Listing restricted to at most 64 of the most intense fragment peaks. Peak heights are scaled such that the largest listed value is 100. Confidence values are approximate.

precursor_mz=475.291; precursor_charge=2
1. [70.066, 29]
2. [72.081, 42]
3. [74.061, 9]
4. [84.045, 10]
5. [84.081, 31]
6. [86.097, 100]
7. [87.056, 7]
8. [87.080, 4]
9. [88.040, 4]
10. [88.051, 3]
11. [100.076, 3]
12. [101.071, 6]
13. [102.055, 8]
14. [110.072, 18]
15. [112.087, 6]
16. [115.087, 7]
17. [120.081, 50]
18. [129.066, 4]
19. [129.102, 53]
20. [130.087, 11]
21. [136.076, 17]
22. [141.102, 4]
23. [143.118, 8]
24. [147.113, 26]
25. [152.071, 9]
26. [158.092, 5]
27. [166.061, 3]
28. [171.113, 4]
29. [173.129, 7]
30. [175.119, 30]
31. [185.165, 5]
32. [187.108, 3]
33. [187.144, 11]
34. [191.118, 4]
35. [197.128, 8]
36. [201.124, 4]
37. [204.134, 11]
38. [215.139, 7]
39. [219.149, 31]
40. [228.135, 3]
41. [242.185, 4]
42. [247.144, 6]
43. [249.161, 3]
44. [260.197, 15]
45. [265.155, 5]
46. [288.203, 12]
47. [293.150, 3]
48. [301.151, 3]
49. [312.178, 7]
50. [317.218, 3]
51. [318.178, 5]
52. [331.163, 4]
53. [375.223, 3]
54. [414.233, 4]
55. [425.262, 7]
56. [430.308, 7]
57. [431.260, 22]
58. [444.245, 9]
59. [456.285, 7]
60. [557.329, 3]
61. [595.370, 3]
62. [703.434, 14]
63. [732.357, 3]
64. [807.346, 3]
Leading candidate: FVSLKDIK
Conf.: fairly high, 90%
Monoisotopic mass: 948.5644 Da
Matched intensity: 52%
Protein match: Ribosome production factor 2 homolog (Rpf2, Q9JJ80)
Observed mass: 948.567 Da
Order not fixed by the main ion series: F1-V2, S3-K5
Assignments:
1. [70.066, 29] unknown
2. [72.081, 42] imm. V
3. [74.061, 9] unknown
4. [84.045, 10] unknown
5. [84.081, 31] imm. K-NH3
6. [86.097, 100] imm. L/I
7. [87.056, 7] unknown
8. [87.080, 4] unknown
9. [88.040, 4] imm. D
10. [88.051, 3] unknown
11. [100.076, 3] unknown
12. [101.071, 6] unknown
13. [102.055, 8] unknown
14. [110.072, 18] unknown
15. [112.087, 6] unknown
16. [115.087, 7] unknown
17. [120.081, 50] imm. F
18. [129.066, 4] unknown
19. [129.102, 53] y1-H2O
20. [130.087, 11] y1-NH3
21. [136.076, 17] unknown
22. [141.102, 4] unknown
23. [143.118, 8] unknown
24. [147.113, 26] y1
25. [152.071, 9] unknown
26. [158.092, 5] unknown
27. [166.061, 3] unknown
28. [171.113, 4] unknown
29. [173.129, 7] unknown
30. [175.119, 30] unknown
31. [185.165, 5] unknown
32. [187.108, 3] unknown
33. [187.144, 11] unknown
34. [191.118, 4] unknown
35. [197.128, 8] unknown
36. [201.124, 4] unknown
37. [204.134, 11] unknown
38. [215.139, 7] unknown
39. [219.149, 31] a2
40. [228.135, 3] unknown
41. [242.185, 4] y2-H2O
42. [247.144, 6] b2
43. [249.161, 3] unknown
44. [260.197, 15] y2
45. [265.155, 5] unknown
46. [288.203, 12] unknown
47. [293.150, 3] unknown
48. [301.151, 3] unknown
49. [312.178, 7] unknown
50. [317.218, 3] unknown
51. [318.178, 5] unknown
52. [331.163, 4] unknown
53. [375.223, 3] y3
54. [414.233, 4] unknown
55. [425.262, 7] unknown
56. [430.308, 7] unknown
57. [431.260, 22] unknown
58. [444.245, 9] internal SLKD
59. [456.285, 7] unknown
60. [557.329, 3] unknown
61. [595.370, 3] unknown
62. [703.434, 14] y6
63. [732.357, 3] unknown
64. [807.346, 3] unknown

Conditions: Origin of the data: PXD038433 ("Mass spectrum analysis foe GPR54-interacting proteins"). Sample species: Mus musculus. Conditions of this sample: strain: RAW264.7; material: macrophage cell line whole-cell lysate; time: 20 minutes; extract: anti-Gpr54 immunoprecipitation, on-bead tryptic digest. Digestion protease: trypsin. Instrument and fragmentation method: Q Exactive, HCD.